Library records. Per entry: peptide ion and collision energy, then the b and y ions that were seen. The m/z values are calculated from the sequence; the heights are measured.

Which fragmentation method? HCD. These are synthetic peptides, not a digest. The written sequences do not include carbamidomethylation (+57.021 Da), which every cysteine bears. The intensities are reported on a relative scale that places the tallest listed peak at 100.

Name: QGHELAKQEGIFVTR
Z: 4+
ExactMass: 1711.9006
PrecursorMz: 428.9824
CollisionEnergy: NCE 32
data:
  - {mz: 175.119, intensity: 26, ann: "y1"}
  - {mz: 261.655, intensity: 9, ann: "y4(2+)"}
  - {mz: 276.167, intensity: 55, ann: "y2"}
  - {mz: 323.146, intensity: 3, ann: "b3"}
  - {mz: 375.235, intensity: 75, ann: "y3"}
  - {mz: 382.706, intensity: 4, ann: "b7(2+)"}
  - {mz: 452.189, intensity: 5, ann: "b4"}
  - {mz: 522.303, intensity: 100, ann: "y4"}
  - {mz: 539.767, intensity: 7, ann: "b10(2+)"}
  - {mz: 565.273, intensity: 11, ann: "b5"}
  - {mz: 596.309, intensity: 3, ann: "b11(2+)"}
  - {mz: 635.388, intensity: 4, ann: "y5"}
  - {mz: 636.310, intensity: 22, ann: "b6"}
  - {mz: 692.409, intensity: 10, ann: "y6"}
  - {mz: 764.405, intensity: 3, ann: "b7"}
  - {mz: 821.452, intensity: 7, ann: "y7"}
  - {mz: 949.510, intensity: 2, ann: "y8"}

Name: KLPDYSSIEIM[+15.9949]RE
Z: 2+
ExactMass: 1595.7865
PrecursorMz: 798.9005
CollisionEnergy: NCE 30
data:
  - {mz: 242.186, intensity: 30, ann: "b2"}
  - {mz: 304.162, intensity: 5, ann: "y2"}
  - {mz: 451.197, intensity: 8, ann: "y3"}
  - {mz: 454.266, intensity: 8, ann: "b4"}
  - {mz: 564.281, intensity: 12, ann: "y4"}
  - {mz: 572.271, intensity: 1, ann: "y9(2+)"}
  - {mz: 617.329, intensity: 3, ann: "b5"}
  - {mz: 678.311, intensity: 100, ann: "y11(2+)"}
  - {mz: 693.324, intensity: 21, ann: "y5"}
  - {mz: 725.374, intensity: 3, ann: "b12(2+)"}
  - {mz: 734.853, intensity: 14, ann: "y12(2+)"}
  - {mz: 806.408, intensity: 10, ann: "y6"}
  - {mz: 893.440, intensity: 17, ann: "y7"}
  - {mz: 980.472, intensity: 21, ann: "y8"}
  - {mz: 1143.535, intensity: 19, ann: "y9"}
  - {mz: 1258.562, intensity: 9, ann: "y10"}
  - {mz: 1355.615, intensity: 27, ann: "y11"}

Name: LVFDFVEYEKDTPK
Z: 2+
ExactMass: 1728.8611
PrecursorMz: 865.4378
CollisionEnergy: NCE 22
data:
  - {mz: 147.113, intensity: 2, ann: "y1"}
  - {mz: 213.160, intensity: 35, ann: "b2"}
  - {mz: 244.166, intensity: 38, ann: "y2"}
  - {mz: 345.213, intensity: 24, ann: "y3"}
  - {mz: 360.228, intensity: 7, ann: "b3"}
  - {mz: 460.240, intensity: 8, ann: "y4"}
  - {mz: 475.255, intensity: 19, ann: "b4"}
  - {mz: 588.335, intensity: 11, ann: "y5"}
  - {mz: 622.324, intensity: 14, ann: "b5"}
  - {mz: 628.314, intensity: 9, ann: "y10(2+)"}
  - {mz: 685.827, intensity: 12, ann: "y11(2+)"}
  - {mz: 717.378, intensity: 9, ann: "y6"}
  - {mz: 721.392, intensity: 10, ann: "b6"}
  - {mz: 759.362, intensity: 100, ann: "y12(2+)"}
  - {mz: 808.896, intensity: 11, ann: "y13(2+)"}
  - {mz: 850.435, intensity: 8, ann: "b7"}
  - {mz: 880.441, intensity: 21, ann: "y7"}
  - {mz: 1009.484, intensity: 32, ann: "y8"}
  - {mz: 1013.498, intensity: 4, ann: "b8"}
  - {mz: 1108.552, intensity: 22, ann: "y9"}
  - {mz: 1142.540, intensity: 4, ann: "b9"}
  - {mz: 1255.620, intensity: 11, ann: "y10"}
  - {mz: 1270.635, intensity: 1, ann: "b10"}
  - {mz: 1370.647, intensity: 10, ann: "y11"}
  - {mz: 1385.662, intensity: 9, ann: "b11"}
  - {mz: 1486.710, intensity: 12, ann: "b12"}
  - {mz: 1517.716, intensity: 15, ann: "y12"}

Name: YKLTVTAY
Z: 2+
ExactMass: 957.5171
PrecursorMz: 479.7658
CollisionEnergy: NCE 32
data:
  - {mz: 182.081, intensity: 100, ann: "y1"}
  - {mz: 253.118, intensity: 28, ann: "y2"}
  - {mz: 292.166, intensity: 10, ann: "b2"}
  - {mz: 353.710, intensity: 1, ann: "b6(2+)"}
  - {mz: 354.166, intensity: 3, ann: "y3"}
  - {mz: 405.250, intensity: 6, ann: "b3"}
  - {mz: 506.297, intensity: 6, ann: "b4"}
  - {mz: 605.366, intensity: 7, ann: "b5"}
  - {mz: 706.413, intensity: 7, ann: "b6"}
  - {mz: 777.451, intensity: 8, ann: "b7"}
  - {mz: 795.461, intensity: 3, ann: "y7"}

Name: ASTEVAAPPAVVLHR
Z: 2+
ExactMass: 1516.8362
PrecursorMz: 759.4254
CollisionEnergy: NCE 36
data:
  - {mz: 159.076, intensity: 3, ann: "b2"}
  - {mz: 175.119, intensity: 10, ann: "y1"}
  - {mz: 260.124, intensity: 2, ann: "b3"}
  - {mz: 312.178, intensity: 2, ann: "y2"}
  - {mz: 389.167, intensity: 8, ann: "b4"}
  - {mz: 396.248, intensity: 5, ann: "y7(2+)"}
  - {mz: 425.262, intensity: 3, ann: "y3"}
  - {mz: 444.774, intensity: 11, ann: "y8(2+)"}
  - {mz: 488.235, intensity: 3, ann: "b5"}
  - {mz: 524.330, intensity: 2, ann: "y4"}
  - {mz: 559.272, intensity: 3, ann: "b6"}
  - {mz: 623.399, intensity: 2, ann: "y5"}
  - {mz: 694.436, intensity: 2, ann: "y6"}
  - {mz: 791.489, intensity: 13, ann: "y7"}
  - {mz: 888.541, intensity: 100, ann: "y8"}
  - {mz: 959.578, intensity: 27, ann: "y9"}
  - {mz: 1030.616, intensity: 41, ann: "y10"}
  - {mz: 1129.684, intensity: 9, ann: "y11"}
  - {mz: 1258.727, intensity: 2, ann: "y12"}

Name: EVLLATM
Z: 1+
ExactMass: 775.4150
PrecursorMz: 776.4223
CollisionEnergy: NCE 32
data:
  - {mz: 150.058, intensity: 6, ann: "y1"}
  - {mz: 229.118, intensity: 83, ann: "b2"}
  - {mz: 251.106, intensity: 28, ann: "y2"}
  - {mz: 322.143, intensity: 6, ann: "y3"}
  - {mz: 342.202, intensity: 100, ann: "b3"}
  - {mz: 455.286, intensity: 22, ann: "b4"}
  - {mz: 526.324, intensity: 6, ann: "b5"}

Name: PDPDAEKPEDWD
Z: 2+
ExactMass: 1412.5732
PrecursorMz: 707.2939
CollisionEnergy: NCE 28
data:
  - {mz: 134.045, intensity: 5, ann: "y1"}
  - {mz: 213.087, intensity: 87, ann: "b2"}
  - {mz: 320.124, intensity: 11, ann: "y2"}
  - {mz: 425.167, intensity: 7, ann: "b4"}
  - {mz: 496.204, intensity: 6, ann: "b5"}
  - {mz: 547.735, intensity: 6, ann: "b10(2+)"}
  - {mz: 601.254, intensity: 100, ann: "y10(2+)"}
  - {mz: 625.246, intensity: 12, ann: "b6"}
  - {mz: 640.775, intensity: 9, ann: "b11(2+)"}
  - {mz: 658.768, intensity: 7, ann: "y11(2+)"}
  - {mz: 661.246, intensity: 27, ann: "y5"}
  - {mz: 753.341, intensity: 9, ann: "b7"}
  - {mz: 789.341, intensity: 9, ann: "y6"}
  - {mz: 918.384, intensity: 8, ann: "y7"}
  - {mz: 989.421, intensity: 12, ann: "y8"}
  - {mz: 1094.464, intensity: 7, ann: "b10"}
  - {mz: 1104.448, intensity: 10, ann: "y9"}
  - {mz: 1201.501, intensity: 56, ann: "y10"}
  - {mz: 1316.528, intensity: 7, ann: "y11"}

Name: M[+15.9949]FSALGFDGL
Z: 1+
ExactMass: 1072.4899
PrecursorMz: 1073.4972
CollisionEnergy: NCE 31
data:
  - {mz: 295.111, intensity: 100, ann: "b2"}
  - {mz: 304.150, intensity: 11, ann: "y3"}
  - {mz: 382.143, intensity: 49, ann: "b3"}
  - {mz: 451.219, intensity: 13, ann: "y4"}
  - {mz: 453.180, intensity: 46, ann: "b4"}
  - {mz: 508.240, intensity: 9, ann: "y5"}
  - {mz: 566.264, intensity: 21, ann: "b5"}
  - {mz: 621.324, intensity: 24, ann: "y6"}

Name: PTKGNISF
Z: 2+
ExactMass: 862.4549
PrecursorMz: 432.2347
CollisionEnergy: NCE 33
data:
  - {mz: 166.086, intensity: 100, ann: "y1"}
  - {mz: 199.108, intensity: 9, ann: "b2"}
  - {mz: 249.637, intensity: 2, ann: "b5(2+)"}
  - {mz: 253.118, intensity: 53, ann: "y2"}
  - {mz: 306.179, intensity: 3, ann: "b6(2+)"}
  - {mz: 349.695, intensity: 8, ann: "b7(2+)"}
  - {mz: 384.224, intensity: 4, ann: "b4"}
  - {mz: 498.267, intensity: 25, ann: "b5"}
  - {mz: 611.351, intensity: 17, ann: "b6"}
  - {mz: 665.362, intensity: 6, ann: "y6"}
  - {mz: 698.383, intensity: 9, ann: "b7"}
  - {mz: 766.409, intensity: 12, ann: "y7"}

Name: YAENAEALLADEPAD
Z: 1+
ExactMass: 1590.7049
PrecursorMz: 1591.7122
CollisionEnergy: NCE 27
data:
  - {mz: 302.135, intensity: 38, ann: "y3"}
  - {mz: 364.150, intensity: 10, ann: "b3"}
  - {mz: 478.193, intensity: 13, ann: "b4"}
  - {mz: 549.230, intensity: 26, ann: "b5"}
  - {mz: 678.273, intensity: 23, ann: "b6"}
  - {mz: 730.325, intensity: 28, ann: "y7"}
  - {mz: 749.310, intensity: 54, ann: "b7"}
  - {mz: 843.409, intensity: 23, ann: "y8"}
  - {mz: 862.394, intensity: 98, ann: "b8"}
  - {mz: 975.478, intensity: 100, ann: "b9"}
  - {mz: 1046.515, intensity: 47, ann: "b10"}
  - {mz: 1161.542, intensity: 30, ann: "b11"}
  - {mz: 1290.585, intensity: 25, ann: "b12"}